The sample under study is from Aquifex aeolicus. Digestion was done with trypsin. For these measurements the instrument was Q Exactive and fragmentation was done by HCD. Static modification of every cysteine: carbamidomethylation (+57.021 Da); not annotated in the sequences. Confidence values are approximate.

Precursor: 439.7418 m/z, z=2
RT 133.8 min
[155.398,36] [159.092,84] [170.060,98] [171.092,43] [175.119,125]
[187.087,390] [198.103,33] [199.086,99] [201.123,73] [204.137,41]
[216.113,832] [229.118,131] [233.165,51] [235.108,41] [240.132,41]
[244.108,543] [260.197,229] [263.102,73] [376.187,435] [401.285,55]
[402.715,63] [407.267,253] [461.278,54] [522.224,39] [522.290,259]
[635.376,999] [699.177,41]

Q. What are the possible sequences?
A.
1. GWLDFIK | 0.99

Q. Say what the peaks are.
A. 159.092 immonium W | 201.123 int LD-CO | 216.113 a2 | 229.118 int LD | 235.108 int DF-CO | 244.108 b2 | 260.197 y2 | 263.102 int DF | 376.187 int LDF | 402.715 y6-NH3^2 | 407.267 y3 | 522.290 y4 | 635.376 y5